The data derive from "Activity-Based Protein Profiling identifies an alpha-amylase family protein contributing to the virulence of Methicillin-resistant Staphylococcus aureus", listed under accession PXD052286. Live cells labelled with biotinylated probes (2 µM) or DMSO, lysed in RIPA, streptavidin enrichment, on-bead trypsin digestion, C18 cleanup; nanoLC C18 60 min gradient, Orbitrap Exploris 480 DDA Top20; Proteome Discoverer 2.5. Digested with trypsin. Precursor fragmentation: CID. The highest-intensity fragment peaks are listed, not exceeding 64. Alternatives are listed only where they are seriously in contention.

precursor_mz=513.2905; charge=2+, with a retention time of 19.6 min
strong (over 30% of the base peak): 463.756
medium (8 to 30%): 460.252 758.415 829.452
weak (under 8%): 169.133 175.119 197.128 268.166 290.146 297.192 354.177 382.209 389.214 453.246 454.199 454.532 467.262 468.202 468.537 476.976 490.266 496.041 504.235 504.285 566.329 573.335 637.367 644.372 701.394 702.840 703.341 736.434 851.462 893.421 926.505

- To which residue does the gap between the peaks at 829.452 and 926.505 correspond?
  Spacing 97.053 -> proline (P), residue mass 97.053.

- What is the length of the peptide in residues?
  Residue count: 11.

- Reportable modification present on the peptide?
  No modifications to list.

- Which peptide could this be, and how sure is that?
  VPAGGALAVDR
Confidence: very high
Lower-ranked matches: none

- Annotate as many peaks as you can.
  175.119 y1
290.146 y2
389.214 y3
460.252 y4
573.335 y5
644.372 y6
701.394 y7
758.415 y8
829.452 y9
926.505 y10
463.756 y10(2+)
197.128 b2
268.166 b3
382.209 b5
453.246 b6
566.329 b7
637.367 b8
736.434 b9
851.462 b10
169.133 a2
504.285 precursor-H2O(2+)
354.177 PAGGA internal
467.262 PAGGAL internal

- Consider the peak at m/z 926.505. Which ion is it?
  Peak at m/z 926.505, assigned y10: the last 10 residues (PAGGALAVDR), charge 1+.

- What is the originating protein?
  Methylenetetrahydrofolate--tRNA-(uracil-5-)-methyltransferase TrmFO (trmFO, P64234), residues 88 to 98.